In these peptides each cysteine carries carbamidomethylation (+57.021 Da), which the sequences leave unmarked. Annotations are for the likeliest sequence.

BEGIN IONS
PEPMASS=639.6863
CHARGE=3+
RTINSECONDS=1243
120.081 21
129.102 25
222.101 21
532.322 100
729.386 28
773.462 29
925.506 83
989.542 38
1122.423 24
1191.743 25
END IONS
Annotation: [(120.081, "Imm-F"), (532.322, "y4"), (773.462, "y6"), (989.542, "y8")]
Likeliest peptide: GKKSVEEVASEIQPFLR
P(correct): 60%
Not ruled out: none
Neutral mass: 1916.037 Da

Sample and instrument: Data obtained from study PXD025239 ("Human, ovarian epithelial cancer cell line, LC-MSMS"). This one is from Homo sapiens. Recorded for this sample: strain: HeyA8; material: cells; genotype: ECM1 shRNA + HA-ECM1a wild type overexpression; extract: anti-HA co-IP, total cell lysate. Proteins were proteolysed with trypsin. The instrument was Q Exactive, and the fragmentation method was HCD.